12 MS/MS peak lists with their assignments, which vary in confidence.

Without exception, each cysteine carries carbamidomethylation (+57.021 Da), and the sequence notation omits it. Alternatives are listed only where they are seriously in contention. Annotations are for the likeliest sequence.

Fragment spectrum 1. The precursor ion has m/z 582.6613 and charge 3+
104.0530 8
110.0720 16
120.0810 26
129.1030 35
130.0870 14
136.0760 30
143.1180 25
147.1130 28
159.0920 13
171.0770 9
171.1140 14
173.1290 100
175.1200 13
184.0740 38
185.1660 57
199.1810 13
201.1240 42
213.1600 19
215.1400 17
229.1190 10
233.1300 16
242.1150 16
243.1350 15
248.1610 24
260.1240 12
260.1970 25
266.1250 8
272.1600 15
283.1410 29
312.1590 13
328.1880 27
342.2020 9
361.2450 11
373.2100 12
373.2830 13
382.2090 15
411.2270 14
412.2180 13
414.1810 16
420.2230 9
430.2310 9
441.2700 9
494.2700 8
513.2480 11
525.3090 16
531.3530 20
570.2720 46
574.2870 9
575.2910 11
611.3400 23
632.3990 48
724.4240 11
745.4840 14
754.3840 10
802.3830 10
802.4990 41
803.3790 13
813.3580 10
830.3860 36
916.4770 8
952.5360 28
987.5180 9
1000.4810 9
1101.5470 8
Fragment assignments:
* 632.3990 = y6+
* 570.2720 = b6+
* 802.4990 = y8+
* 830.3860 = b8+
* 129.1030 = y1-H2O+
* 136.0760 = imm(Y)
* 283.1410 = int(PGQ)
* 147.1130 = y1+
* 260.1970 = y2+
* 531.3530 = y5+
* 414.1810 = b4+
* 242.1150 = int(TSA-H2O)
* 382.2090 = int(PGQV)
* 272.1600 = int(GLT)
* 745.4840 = y7+
* 130.0870 = y1-NH3+
* 373.2830 = y3+
* 260.1240 = int(TSA)
* 373.2100 = int(LTSA)
* 513.2480 = b5+
* 813.3580 = b8-NH3+
* 1000.4810 = b10+
* 104.0530 = imm(M)
Rank 1: MPGQVGPYLGLTSALLK as its M+1 isotope (firm, 99%)
Monoisotopic mass: 1743.9593 Da; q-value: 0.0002; Precursor neutral mass: 1744.962 Da (M+1 peak)

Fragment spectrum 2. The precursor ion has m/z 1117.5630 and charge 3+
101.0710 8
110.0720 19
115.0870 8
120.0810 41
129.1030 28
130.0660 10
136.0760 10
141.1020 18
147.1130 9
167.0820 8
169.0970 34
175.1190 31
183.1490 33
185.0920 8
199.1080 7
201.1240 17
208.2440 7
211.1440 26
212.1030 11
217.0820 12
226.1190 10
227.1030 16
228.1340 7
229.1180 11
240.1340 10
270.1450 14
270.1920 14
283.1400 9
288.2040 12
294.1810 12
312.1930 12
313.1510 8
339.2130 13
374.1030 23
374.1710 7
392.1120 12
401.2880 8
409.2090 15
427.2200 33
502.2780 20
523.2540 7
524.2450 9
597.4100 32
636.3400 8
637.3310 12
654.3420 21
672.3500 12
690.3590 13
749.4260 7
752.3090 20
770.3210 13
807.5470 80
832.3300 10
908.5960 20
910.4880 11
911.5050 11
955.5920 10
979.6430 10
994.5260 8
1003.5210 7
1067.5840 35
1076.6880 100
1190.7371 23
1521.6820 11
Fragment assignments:
* 1076.6880 = y10+
* 807.5470 = y7+
* 427.2200 = int(TDPL)
* 597.4100 = y5+
* 175.1190 = y1+
* 1190.7371 = y11+
* 502.2780 = b4-H3PO4+
* 908.5960 = y8+
* 270.1920 = b2+
* 270.1450 = int(PAT)
* 770.3210 = b6-H2O+
* 339.2130 = b3-H3PO4+
* 690.3590 = b6-H3PO4+
* 312.1930 = int(PLT)
* 294.1810 = int(PLT-H2O)
* 288.2040 = y2+
* 1521.6820 = b14-H3PO4+
* 136.0760 = imm(Y)
* 283.1400 = int(NPA)
* 101.0710 = imm(Q)
* 313.1510 = int(PSQ)
* 401.2880 = y3+
Rank 1: RLS(ph)YSTPSQSTDTDPLTDLNPATPLPVLIR as its M+2 isotope (fair, 70%); else RLSYST(ph)PSQSTDTDPLTDLNPATPLPVLIR as its M+2 isotope (speculative, 10%); else RLSYS(ph)TPSQSTDTDPLTDLNPATPLPVLIR as its M+2 isotope (speculative, 5%)
The fragments leave the site open.
Precursor neutral mass: 3349.667 Da (M+2 peak)

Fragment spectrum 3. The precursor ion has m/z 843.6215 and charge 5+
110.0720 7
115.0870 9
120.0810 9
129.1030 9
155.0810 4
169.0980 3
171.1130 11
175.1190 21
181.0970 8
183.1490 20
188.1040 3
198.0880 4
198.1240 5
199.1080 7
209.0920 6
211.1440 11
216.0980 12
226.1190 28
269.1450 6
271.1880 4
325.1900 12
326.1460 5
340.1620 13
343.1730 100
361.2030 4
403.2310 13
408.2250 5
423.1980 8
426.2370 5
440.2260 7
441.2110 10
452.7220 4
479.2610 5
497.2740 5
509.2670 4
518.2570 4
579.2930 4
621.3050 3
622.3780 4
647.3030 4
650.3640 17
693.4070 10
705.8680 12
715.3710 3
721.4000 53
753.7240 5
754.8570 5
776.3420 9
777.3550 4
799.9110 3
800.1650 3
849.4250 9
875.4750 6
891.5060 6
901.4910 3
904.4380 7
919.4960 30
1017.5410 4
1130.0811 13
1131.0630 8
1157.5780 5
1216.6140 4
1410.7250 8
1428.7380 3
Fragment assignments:
* 343.1730 = b3+
* 721.4000 = b7+
* 919.4960 = b9+
* 226.1190 = int(PQ)
* 175.1190 = y1+
* 183.1490 = int(PI-CO)
* 650.3640 = b6+
* 1130.0811 = y21-H3PO4++
* 340.1620 = int(PQN)
* 403.2310 = y3+
* 325.1900 = int(PLN)
* 705.8680 = y13-H3PO4++
* 216.0980 = int(NT)
* 211.1440 = int(PI)
* 171.1130 = int(VA)
* 441.2110 = int(TPQN)
* 693.4070 = a7+
* 776.3420 = y6+
* 1410.7250 = y13-H3PO4+
* 181.0970 = int(PT-H2O)
* 423.1980 = b4-NH3+
* 110.0720 = imm(H)
* 199.1080 = int(PT)
* 904.4380 = y7+
* 440.2260 = b4+
* 891.5060 = a9+
* 269.1450 = b5++
* 1157.5780 = y10-H3PO4+
* 198.1240 = int(PQ-CO)
* 754.8570 = y13++
* 426.2370 = int(NTPL)
* 326.1460 = b3-NH3+
* 497.2740 = int(PLNTA)
* 579.2930 = y10-H3PO4++
* 361.2030 = b7++
* 452.7220 = y7++
* 155.0810 = int(PG)
* 198.0880 = int(NT-H2O)
* 647.3030 = y5+
* 518.2570 = y4+
* 509.2670 = y8++
* 901.4910 = b9-H2O+
* 169.0980 = int(AP)
* 1428.7380 = y27-H3PO4++
* 188.1040 = int(NT-CO)
Rank 1: RADPPIAPTPQNTPLNTAPISSHAQQPGVAS(ph)IKEEDLDR as its M+2 isotope (good, 90%)
Monoisotopic mass: 4211.0648 Da; Precursor neutral mass: 4213.071 Da (M+2 peak)

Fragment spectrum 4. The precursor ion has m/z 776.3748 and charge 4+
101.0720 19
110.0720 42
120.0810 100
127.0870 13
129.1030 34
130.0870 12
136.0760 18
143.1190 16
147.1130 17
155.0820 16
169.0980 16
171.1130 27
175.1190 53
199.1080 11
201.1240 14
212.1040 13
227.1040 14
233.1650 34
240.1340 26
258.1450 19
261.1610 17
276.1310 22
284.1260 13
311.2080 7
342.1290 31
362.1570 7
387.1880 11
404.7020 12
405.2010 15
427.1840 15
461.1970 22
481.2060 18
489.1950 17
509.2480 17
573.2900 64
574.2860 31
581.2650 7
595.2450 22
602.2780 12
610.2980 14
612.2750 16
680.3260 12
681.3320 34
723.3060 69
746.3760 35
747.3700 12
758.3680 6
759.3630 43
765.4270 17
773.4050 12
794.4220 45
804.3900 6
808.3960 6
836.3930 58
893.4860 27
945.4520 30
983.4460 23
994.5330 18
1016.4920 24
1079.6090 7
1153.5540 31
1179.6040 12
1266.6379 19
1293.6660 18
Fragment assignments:
* 120.0810 = imm(F)
* 723.3060 = b6+
* 573.2900 = y5+
* 836.3930 = b7+
* 110.0720 = imm(H)
* 746.3760 = y15++
* 233.1650 = int(IF-CO)
* 129.1030 = y1-H2O+
* 342.1290 = int(PED)
* 1153.5540 = y11+
* 945.4520 = y9+
* 171.1130 = int(AV)
* 240.1340 = int(PAA)
* 1016.4920 = y10+
* 595.2450 = b5+
* 258.1450 = y2-H2O+
* 101.0720 = imm(Q)
* 481.2060 = b4+
* 147.1130 = y1+
* 261.1610 = int(IF)
* 169.0980 = int(PA)
* 143.1190 = int(AV-CO)
* 155.0820 = int(GP)
* 427.1840 = int(PAEE)
* 405.2010 = y3+
* 227.1040 = int(PE)
* 201.1240 = int(SL)
* 284.1260 = int(GPE)
* 127.0870 = int(GP-CO)
* 130.0870 = y1-NH3+
* 773.4050 = y7+
* 199.1080 = int(PE-CO)
* 387.1880 = y3-H2O+
* 362.1570 = b6++
* 808.3960 = a7+
Rank 1: DDLHNQIFQTGPEDPAAVHAGDSLPAEEK as its M+1 isotope (good, 90%)
Monoisotopic mass: 3100.4374 Da; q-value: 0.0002; Precursor neutral mass: 3101.470 Da (M+1 peak)

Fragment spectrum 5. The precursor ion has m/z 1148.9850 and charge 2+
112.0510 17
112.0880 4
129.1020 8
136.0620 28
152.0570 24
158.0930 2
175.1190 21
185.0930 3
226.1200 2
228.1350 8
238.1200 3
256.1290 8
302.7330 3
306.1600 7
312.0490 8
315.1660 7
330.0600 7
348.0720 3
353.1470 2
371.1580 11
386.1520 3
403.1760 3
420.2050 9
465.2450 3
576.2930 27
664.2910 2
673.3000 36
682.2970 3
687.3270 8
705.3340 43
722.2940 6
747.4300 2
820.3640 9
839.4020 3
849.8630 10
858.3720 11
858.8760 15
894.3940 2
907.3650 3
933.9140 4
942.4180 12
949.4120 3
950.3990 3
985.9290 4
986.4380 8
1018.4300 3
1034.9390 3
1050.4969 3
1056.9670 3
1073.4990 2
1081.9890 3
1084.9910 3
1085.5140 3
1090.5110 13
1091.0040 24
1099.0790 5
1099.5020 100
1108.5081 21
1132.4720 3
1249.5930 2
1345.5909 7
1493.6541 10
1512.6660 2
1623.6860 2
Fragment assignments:
* 1099.5020 = parent-H3PO4++
* 705.3340 = y6+
* 673.3000 = y12-H3PO4++
* 576.2930 = y5+
* 175.1190 = y1+
* 858.8760 = y16-H3PO4++ M+1
* 942.4180 = y18-H3PO4++
* 371.1580 = int(PGTD)
* 858.3720 = y16-H3PO4++
* 1493.6541 = b15-H3PO4+
* 820.3640 = y7+
* 420.2050 = y3+
* 687.3270 = y6-H2O+
* 228.1350 = b2+
* 986.4380 = y19-H3PO4++ M+1
* 256.1290 = int(SPA)
* 306.1600 = y2+
* 1345.5909 = y12-H3PO4+
* 315.1660 = b3+
* 722.2940 = y12++
* 112.0880 = imm(R-NH3)
* 985.9290 = y19-H3PO4++
* 949.4120 = y8+
* 1018.4300 = y9-H3PO4+
* 403.1760 = y3-NH3+
* 185.0930 = int(SP)
* 1034.9390 = y19++
* 238.1200 = int(SPA-H2O)
* 907.3650 = y16++
* 1132.4720 = y10-H3PO4+
* 465.2450 = b5-H2O+
* 158.0930 = y1-NH3+
* 1249.5930 = b13-H3PO4+
* 226.1200 = int(APG)
Rank 1: LNSPAPGTDGRNS(ph)EDEGVNMR as its M+1 isotope (firm, 99%)
Monoisotopic mass: 2294.9587 Da; Precursor neutral mass: 2295.955 Da (M+1 peak)

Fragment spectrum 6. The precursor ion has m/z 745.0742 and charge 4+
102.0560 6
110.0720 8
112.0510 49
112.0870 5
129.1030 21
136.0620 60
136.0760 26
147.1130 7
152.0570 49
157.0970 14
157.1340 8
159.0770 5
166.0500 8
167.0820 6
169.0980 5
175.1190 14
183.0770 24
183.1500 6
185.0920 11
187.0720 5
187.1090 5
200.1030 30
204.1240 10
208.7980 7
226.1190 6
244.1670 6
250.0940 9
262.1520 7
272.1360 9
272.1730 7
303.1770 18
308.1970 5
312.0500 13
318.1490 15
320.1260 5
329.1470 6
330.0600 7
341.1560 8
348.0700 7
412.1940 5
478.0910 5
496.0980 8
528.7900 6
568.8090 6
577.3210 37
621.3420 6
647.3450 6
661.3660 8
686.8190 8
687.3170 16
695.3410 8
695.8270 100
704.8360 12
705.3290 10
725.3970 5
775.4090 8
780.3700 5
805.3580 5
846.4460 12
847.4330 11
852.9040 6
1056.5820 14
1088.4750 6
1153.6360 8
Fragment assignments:
* 577.3210 = y11++
* 200.1030 = b2+
* 183.0770 = b2-NH3+
* 129.1030 = y1-H2O+
* 1056.5820 = y10+
* 846.4460 = y8+
* 1153.6360 = y11+
* 661.3660 = y6+
* 775.4090 = y7+
* 147.1130 = y1+
* 528.7900 = y10++
* 329.1470 = b3+
* 568.8090 = y11-NH3++
* 102.0560 = imm(E)
* 112.0870 = imm(R-NH3)
Rank 1: AQETTRDGSDS(ph)PSGSVS(ph)PPIANGTNNKK as its M+2 isotope (speculative, 20%); else AQETTRDGSDS(ph)PSGS(ph)VSPPIANGTNNKK as its M+2 isotope (speculative, 10%); else AQETTRDGS(ph)DS(ph)PSGSVSPPIANGTNNKK as its M+2 isotope (speculative, 10%); else AQETTRDGSDS(ph)PS(ph)GSVSPPIANGTNNKK as its M+2 isotope (speculative, 10%)
The fragments leave the site open.
Precursor neutral mass: 2976.268 Da (M+2 peak)

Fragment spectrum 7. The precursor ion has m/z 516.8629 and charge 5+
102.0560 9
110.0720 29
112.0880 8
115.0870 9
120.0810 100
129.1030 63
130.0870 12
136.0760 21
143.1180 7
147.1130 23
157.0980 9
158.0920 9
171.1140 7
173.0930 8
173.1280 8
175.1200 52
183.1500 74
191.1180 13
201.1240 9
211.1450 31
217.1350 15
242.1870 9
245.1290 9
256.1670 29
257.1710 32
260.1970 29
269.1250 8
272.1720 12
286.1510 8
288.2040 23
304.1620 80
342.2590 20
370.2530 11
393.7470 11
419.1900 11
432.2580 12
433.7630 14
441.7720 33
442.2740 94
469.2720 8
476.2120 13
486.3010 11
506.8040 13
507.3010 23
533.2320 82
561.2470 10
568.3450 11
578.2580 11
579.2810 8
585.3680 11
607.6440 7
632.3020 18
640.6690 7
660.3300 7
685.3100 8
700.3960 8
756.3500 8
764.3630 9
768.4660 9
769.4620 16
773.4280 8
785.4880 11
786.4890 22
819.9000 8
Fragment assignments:
* 120.0810 = imm(F)
* 533.2320 = y5+
* 304.1620 = y2+
* 175.1200 = y1+
* 256.1670 = int(VVG)
* 136.0760 = imm(Y)
* 632.3020 = y6+
* 476.2120 = y4+
* 578.2580 = b4+
* 419.1900 = y3+
* 561.2470 = b9++
* 158.0920 = y1-NH3+
* 102.0560 = a1+
* 269.1250 = b2-NH3+
* 579.2810 = b14+++
* 112.0880 = imm(R-NH3)
* 819.9000 = b13++
* 286.1510 = b2+
Rank 1: ERYEKGENDEFLKPIVVGGDER as its M+1 isotope (firm, 98%)
Monoisotopic mass: 2578.2663 Da; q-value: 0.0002; Precursor neutral mass: 2579.278 Da (M+1 peak)

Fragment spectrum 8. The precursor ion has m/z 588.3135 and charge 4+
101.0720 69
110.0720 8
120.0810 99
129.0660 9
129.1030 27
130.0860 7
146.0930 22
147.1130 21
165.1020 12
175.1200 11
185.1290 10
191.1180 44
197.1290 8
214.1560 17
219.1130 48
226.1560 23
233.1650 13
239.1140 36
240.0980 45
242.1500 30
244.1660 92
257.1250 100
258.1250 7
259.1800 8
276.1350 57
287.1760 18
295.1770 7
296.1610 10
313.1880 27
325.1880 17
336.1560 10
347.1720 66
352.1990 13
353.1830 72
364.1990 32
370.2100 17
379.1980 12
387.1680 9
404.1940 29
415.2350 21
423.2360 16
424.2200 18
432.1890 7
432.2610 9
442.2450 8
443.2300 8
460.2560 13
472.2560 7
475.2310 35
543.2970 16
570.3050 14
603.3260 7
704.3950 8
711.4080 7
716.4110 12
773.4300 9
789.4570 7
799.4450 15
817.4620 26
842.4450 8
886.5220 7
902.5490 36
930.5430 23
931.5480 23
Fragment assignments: none made
Rank 1: unassigned
Precursor neutral mass: 2349.225 Da

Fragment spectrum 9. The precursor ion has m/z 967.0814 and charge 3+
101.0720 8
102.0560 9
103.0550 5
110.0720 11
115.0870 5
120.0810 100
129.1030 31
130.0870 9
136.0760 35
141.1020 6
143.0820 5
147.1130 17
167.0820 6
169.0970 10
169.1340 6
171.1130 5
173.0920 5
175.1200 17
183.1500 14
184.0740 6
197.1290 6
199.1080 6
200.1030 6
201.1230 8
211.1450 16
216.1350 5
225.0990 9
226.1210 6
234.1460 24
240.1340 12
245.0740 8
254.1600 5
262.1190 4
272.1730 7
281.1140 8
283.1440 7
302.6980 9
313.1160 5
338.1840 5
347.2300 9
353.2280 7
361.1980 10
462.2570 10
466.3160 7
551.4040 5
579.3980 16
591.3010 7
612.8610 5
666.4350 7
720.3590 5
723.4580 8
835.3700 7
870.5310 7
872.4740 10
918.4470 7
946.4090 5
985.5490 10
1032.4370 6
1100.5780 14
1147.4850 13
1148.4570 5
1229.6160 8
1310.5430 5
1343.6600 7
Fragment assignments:
* 120.0810 = imm(F)
* 136.0760 = imm(Y)
* 129.1030 = y1-H2O+
* 234.1460 = y2+
* 147.1130 = y1+
* 579.3980 = b5+
* 1100.5780 = b10+
* 1147.4850 = y10-H3PO4+
* 462.2570 = y4+
* 985.5490 = b9+
* 102.0560 = imm(E)
* 130.0870 = y1-NH3+
* 347.2300 = y3+
* 723.4580 = b7+
* 101.0720 = imm(Q)
* 1229.6160 = b11+
* 201.1230 = int(LS)
* 835.3700 = y7+
* 1343.6600 = b12+
* 591.3010 = y5+
* 466.3160 = b4+
* 666.4350 = b6+
* 870.5310 = b8+
* 353.2280 = b3+
* 197.1290 = int(PV)
* 169.1340 = int(PV-CO)
* 1032.4370 = b17++
* 216.1350 = y2-H2O+
* 551.4040 = a5+
* 946.4090 = y8-NH3+
* 254.1600 = b2+
* 1310.5430 = y11-H3PO4+
* 262.1190 = int(NF)
Rank 1: RPVLLSGFDDENFYDS(ph)QDEEDLSK as its M+1 isotope (firm, 98%)
Monoisotopic mass: 2897.2280 Da; Precursor neutral mass: 2898.222 Da (M+1 peak)

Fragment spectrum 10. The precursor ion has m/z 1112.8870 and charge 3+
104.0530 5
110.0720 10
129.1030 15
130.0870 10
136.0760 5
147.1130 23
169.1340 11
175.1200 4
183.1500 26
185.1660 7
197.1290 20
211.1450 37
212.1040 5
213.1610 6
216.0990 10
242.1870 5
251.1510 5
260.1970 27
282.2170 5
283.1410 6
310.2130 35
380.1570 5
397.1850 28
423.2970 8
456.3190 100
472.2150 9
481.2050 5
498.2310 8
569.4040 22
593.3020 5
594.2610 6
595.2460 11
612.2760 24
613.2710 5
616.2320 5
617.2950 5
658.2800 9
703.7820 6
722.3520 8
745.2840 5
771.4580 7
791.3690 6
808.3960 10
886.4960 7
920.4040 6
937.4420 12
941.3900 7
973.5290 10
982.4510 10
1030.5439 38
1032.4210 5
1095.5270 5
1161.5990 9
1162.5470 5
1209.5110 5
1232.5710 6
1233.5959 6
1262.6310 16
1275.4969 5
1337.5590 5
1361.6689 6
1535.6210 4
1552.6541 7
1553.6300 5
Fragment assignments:
* 456.3190 = y4+
* 1030.5439 = y10+
* 211.1450 = int(PL)
* 310.2130 = int(PLV)
* 397.1850 = int(PGGAN)
* 260.1970 = y2+
* 183.1500 = int(PL-CO)
* 612.2760 = b7+
* 147.1130 = y1+
* 569.4040 = y5+
* 197.1290 = int(PV)
* 1262.6310 = y12+
* 129.1030 = y1-H2O+
* 937.4420 = b10+
* 169.1340 = int(PV-CO)
* 595.2460 = b7-NH3+
* 808.3960 = b9+
* 130.0870 = y1-NH3+
* 973.5290 = y9+
* 216.0990 = b2+
* 498.2310 = b6+
* 423.2970 = int(PLVL)
* 771.4580 = y7+
* 185.1660 = int(LV-CO)
* 1552.6541 = b16+
* 886.4960 = y8+
* 213.1610 = int(LV)
* 791.3690 = b9-NH3+
* 283.1410 = int(ANP)
* 594.2610 = b7-H2O+
* 920.4040 = b10-NH3+
* 481.2050 = b6-NH3+
* 212.1040 = int(NP)
* 104.0530 = imm(M)
* 242.1870 = y2-H2O+
Rank 1: TNPGGANPVEGNNSDQPLVLVTMGSDSDLPVLK as its M+1 isotope (good, 85%); else TNPGGANPVEGNN(deam)SDQPLVLVTMGSDSDLPVLK (speculative, 5%); else TNPGGANPVEGN(deam)NSDQPLVLVTMGSDSDLPVLK (speculative, 5%)
A deamidated peptide is hard to tell from a heavier isotope of the unmodified one.
Monoisotopic mass: 3334.6351 Da; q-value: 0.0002; Precursor neutral mass: 3335.639 Da (M+1 peak)

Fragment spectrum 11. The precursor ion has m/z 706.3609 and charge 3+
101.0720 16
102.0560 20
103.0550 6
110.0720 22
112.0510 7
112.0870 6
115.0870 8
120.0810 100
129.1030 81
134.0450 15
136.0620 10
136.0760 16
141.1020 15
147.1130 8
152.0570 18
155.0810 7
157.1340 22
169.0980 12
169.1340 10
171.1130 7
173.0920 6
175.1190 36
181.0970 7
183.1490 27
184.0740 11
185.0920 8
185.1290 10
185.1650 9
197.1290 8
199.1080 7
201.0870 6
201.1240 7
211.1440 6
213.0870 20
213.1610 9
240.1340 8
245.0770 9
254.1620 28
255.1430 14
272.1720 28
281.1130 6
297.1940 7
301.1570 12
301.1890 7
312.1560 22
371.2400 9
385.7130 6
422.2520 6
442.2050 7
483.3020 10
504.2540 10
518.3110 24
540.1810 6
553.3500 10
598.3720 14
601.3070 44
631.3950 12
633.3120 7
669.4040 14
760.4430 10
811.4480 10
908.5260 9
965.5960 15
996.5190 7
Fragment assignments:
* 129.1030 = y1-H2O+
* 102.0560 = a1+
* 965.5960 = y9+
* 598.3720 = y5+
* 669.4040 = y6+
* 483.3020 = y9++
* 147.1130 = y1+
* 112.0870 = imm(R-NH3)
Rank 1: ENS(ph)PEKAAAATPAKAPRPTK as its M+2 isotope (speculative, 35%); else ENSPEKAAAAT(ph)PAKAPRPTK as its M+2 isotope (speculative, 20%)
The fragments leave the site open.
Precursor neutral mass: 2116.061 Da (M+2 peak)

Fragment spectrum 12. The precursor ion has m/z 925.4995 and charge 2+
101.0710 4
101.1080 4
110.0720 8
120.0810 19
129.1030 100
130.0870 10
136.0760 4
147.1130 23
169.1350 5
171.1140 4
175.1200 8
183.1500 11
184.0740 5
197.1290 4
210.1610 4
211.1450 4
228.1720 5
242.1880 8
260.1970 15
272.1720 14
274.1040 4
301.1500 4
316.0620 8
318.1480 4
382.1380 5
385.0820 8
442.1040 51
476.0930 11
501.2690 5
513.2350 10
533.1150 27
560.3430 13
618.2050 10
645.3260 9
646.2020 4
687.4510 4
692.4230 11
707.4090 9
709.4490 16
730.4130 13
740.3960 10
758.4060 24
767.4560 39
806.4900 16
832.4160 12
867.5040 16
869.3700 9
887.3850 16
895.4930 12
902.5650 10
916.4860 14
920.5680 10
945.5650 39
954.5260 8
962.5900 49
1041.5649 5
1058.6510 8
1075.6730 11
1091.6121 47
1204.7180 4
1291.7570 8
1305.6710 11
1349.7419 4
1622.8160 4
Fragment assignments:
* 129.1030 = y1-H2O+
* 1091.6121 = y10+
* 758.4060 = b8+
* 147.1130 = y1+
* 120.0810 = imm(F)
* 260.1970 = y2+
* 916.4860 = parent-NH3++
* 560.3430 = y5+
* 730.4130 = a8+
* 895.4930 = y8+
* 130.0870 = y1-NH3+
* 740.3960 = b8-H2O+
* 645.3260 = b7+
* 707.4090 = y6+
* 242.1880 = y2-H2O+
* 954.5260 = b10+
* 228.1720 = b2+
* 501.2690 = b5+
* 1041.5649 = b11+
* 211.1450 = b2-NH3+
* 274.1040 = int(SGE)
* 301.1500 = int(SNV)
* 101.1080 = a1+
* 210.1610 = b2-H2O+
Rank 1: KVSGEGSLPVSTFSNVLK as its M+1 isotope (firm, 99%)
Monoisotopic mass: 1847.9993 Da; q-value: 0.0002; Precursor neutral mass: 1848.984 Da (M+1 peak)

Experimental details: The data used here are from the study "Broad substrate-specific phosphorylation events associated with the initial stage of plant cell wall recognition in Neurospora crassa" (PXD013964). Sample species: Neurospora crassa. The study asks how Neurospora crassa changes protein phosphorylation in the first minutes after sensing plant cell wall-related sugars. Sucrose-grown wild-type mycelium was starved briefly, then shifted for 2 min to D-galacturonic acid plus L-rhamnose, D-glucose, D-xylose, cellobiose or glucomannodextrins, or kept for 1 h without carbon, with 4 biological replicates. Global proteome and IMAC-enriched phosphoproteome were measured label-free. Mycelia lysed, reduced, alkylated, trypsin digested, C18 desalted; 200 µg peptides enriched for phosphopeptides by Fe3+-NTA IMAC; label-free LC-MS/MS on Q Exactive (HF) for global and phospho-proteome. Cleaved with trypsin.